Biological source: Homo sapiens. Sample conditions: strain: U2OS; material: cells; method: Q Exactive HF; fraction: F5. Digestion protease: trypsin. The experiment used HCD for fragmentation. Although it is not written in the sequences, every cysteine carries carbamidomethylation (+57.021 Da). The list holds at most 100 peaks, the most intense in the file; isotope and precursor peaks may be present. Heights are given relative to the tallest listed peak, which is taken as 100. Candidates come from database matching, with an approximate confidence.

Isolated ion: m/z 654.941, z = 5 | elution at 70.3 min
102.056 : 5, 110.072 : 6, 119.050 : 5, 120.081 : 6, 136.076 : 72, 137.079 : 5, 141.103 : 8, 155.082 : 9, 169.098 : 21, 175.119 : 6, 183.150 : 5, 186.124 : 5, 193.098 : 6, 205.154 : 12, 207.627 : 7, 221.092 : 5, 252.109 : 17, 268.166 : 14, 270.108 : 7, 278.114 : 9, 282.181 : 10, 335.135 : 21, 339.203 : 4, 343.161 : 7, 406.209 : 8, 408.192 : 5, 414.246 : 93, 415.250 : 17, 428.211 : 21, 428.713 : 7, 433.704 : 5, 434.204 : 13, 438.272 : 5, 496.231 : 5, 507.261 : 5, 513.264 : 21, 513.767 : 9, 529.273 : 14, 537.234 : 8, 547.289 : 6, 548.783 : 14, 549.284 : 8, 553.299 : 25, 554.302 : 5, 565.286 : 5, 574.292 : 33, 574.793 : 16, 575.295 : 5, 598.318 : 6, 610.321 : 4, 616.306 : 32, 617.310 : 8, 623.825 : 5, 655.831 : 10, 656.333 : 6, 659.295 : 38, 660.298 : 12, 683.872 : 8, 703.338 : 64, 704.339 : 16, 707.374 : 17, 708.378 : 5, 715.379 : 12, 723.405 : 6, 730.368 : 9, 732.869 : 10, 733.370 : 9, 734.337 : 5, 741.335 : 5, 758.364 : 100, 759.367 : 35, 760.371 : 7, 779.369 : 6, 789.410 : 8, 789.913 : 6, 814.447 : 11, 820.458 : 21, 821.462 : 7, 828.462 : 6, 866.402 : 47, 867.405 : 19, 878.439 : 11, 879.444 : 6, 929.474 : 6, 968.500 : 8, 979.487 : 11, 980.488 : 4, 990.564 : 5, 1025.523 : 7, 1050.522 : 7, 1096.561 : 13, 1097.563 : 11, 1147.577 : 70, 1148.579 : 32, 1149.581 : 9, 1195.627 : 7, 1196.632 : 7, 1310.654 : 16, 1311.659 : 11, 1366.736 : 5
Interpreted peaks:
175.119	y1 +R
414.246	y4 +PAA
207.627	y4^2
529.273	y5 +D
616.306	y6 +S
703.338	y7 +S
866.402	y8 +Y
433.704	y8^2
979.487	y9 +L
1050.522	y10 +A
1147.577	y11 +P
574.292	y11^2
623.825	y12^2 +V
252.109	b2 +NH
496.231	b4 +PF
659.295	b5 +Y
758.364	b6 +V
428.211	b7^2 +P
968.500	b8 +L
1025.523	b9 +G
513.264	b9^2
1096.561	b10 +A
548.783	b10^2
1195.627	b11 +V
598.318	b11^2
1310.654	b12 +D
732.869	b14^2 +PG
789.410	b15^2 +L
565.286	y11-H2O^2
741.335	b6-NH3
730.368	a6
141.103	internal PA-CO
155.082	internal PG
169.098	internal PA
193.098	internal GY-CO
221.092	internal GY
268.166	internal PLG
270.108	internal DPG
278.114	internal YN
282.181	internal PAL
335.135	internal GYN
339.203	internal PLGA
343.161	internal GAVD
408.192	internal PFY
434.204	internal GYNV
438.272	internal PLGAV
507.261	internal PFYV
553.299	internal PLGAVD
110.072	immonium H
120.081	immonium F
136.076	immonium Y
137.079	immonium Y isotope
415.250	y4 isotope
428.713	b7^2 isotope
513.767	b9^2 isotope
549.284	b10^2 isotope
554.302	internal PLGAVD isotope
574.793	y11^2 isotope
575.295	y11^2 2nd isotope
617.310	y6 isotope
660.298	b5 isotope
704.339	y7 isotope
733.370	b14^2 isotope
759.367	b6 isotope
760.371	b6 2nd isotope
789.913	b15^2 isotope
867.405	y8 isotope
980.488	y9 isotope
1097.563	b10 isotope
1148.579	y11 isotope
1149.581	y11 2nd isotope
1196.632	b11 isotope
1311.659	b12 isotope
Rank 1: NHPFYVPLGAVDPGLLGYNVPALYSSDPAAR [high, 99%]
PTMs: none; Elemental formula: C152H224N38O43; Source protein: Atrophin-1 (ATN1, P54259); Position in protein: 901-931; Neutral mass: 3269.669 Da; Order not shown by the fragments: N1-H2, P3-F4, P13-G14, L16-N19, P28-A30